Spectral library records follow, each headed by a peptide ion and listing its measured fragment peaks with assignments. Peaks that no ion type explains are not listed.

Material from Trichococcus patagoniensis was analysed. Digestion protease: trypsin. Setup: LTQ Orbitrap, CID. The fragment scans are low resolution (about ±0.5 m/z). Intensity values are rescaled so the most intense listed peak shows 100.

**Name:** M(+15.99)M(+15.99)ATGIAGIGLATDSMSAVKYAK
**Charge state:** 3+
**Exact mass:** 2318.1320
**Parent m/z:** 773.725
366.08/7 <b3>,
467.31/8 <b4>,
492.73/6 <y9 2+>,
509.27/5 <y4>,
524.51/8 <b11 2+>,
636.22/10 <y12 2+>,
692.88/13 <y13 2+>,
721.76/9 <y14 2+>,
806.52/25 <y16 2+>,
842.11/54 <y17 2+>,
898.70/7 <y18 2+>,
926.82/50 <y19 2+>,
935.24/5 <b10>,
977.68/95 <y20 2+>,
984.42/11 <y9>,
1004.00/19 <y21-H2O 2+>,
1013.12/100 <y21 2+>,
1086.73/9 <y22 2+>,
1271.54/18 <y12>
$$$$
Match confidence: 0.99

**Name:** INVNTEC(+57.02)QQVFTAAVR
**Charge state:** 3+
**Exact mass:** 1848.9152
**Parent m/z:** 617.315
274.26/3 <y2>,
345.29/5 <y3>,
416.22/11 <y4>,
517.34/11 <y5>,
544.19/19 <b9 2+>,
584.74/24 <b10-H2O 2+>,
593.52/100 <b10 2+>,
664.26/52 <y6>,
667.01/25 <b11 2+>,
717.61/17 <b12 2+>,
753.17/12 <b13 2+ or y13-H2O 2+>,
788.54/15 <b14 2+>,
838.13/19 <b15 2+>,
959.21/7 <b8>,
1087.27/16 <b9>
$$$$
Match confidence: 0.99